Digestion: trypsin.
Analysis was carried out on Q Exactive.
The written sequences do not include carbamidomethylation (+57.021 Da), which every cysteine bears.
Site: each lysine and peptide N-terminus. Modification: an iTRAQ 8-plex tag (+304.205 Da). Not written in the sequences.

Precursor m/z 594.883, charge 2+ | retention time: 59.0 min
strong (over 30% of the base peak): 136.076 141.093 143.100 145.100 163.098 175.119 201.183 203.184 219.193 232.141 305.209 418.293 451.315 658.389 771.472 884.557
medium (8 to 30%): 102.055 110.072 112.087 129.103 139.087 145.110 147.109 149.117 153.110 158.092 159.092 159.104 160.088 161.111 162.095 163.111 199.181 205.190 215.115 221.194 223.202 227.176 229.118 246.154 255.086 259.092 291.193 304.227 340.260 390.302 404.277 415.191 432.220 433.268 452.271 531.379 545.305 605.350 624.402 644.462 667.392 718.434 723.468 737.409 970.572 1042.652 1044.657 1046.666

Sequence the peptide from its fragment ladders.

Since the precursor at m/z 594.883 has charge 2+, its neutral mass is 1187.751 Da.

y ions, from the C-terminus, starting at water plus a proton (19.018):
y1 175.119: +156.101 = R
y2 232.141: +57.022 = G
y4 432.220: +200.079 = a mass that would fit A + E
y5 545.305: +113.085 = L/I
y6 658.389: +113.084 = L/I
y7 771.472: +113.083 = L/I
Last y ion to whole peptide (MH+): 417.29 = L/I with the terminal +304.21

Reading from the N-terminal end, the b series starts at a proton (1.007):
b1 418.293: +417.286 = L/I with the terminal +304.21
b2 531.379: +113.086 = L/I
b3 644.462: +113.083 = L/I

Together the steps give LLLL[200.079]GR, with each open stretch written as its mass. Read L as L or I.

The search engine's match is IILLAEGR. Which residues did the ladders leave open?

Gap 200.079 -> AE (200.080)
Whole peptide: calculated 1187.754 Da, measured 1187.751.

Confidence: almost certain
Fragment annotation:
| m/z | ion |
|---|---|
| 102.055 | imm(E) |
| 112.087 | imm(R-NH3) |
| 158.092 | y1-NH3 |
| 175.119 | y1 |
| 215.115 | y2-NH3 |
| 232.141 | y2 |
| 340.260 | internal-ILL |
| 390.302 | a1 |
| 415.191 | y4-NH3 |
| 418.293 | b1 |
| 432.220 | y4 |
| 531.379 | b2 |
| 545.305 | y5 |
| 644.462 | b3 |
| 658.389 | y6 |
| 771.472 | y7 |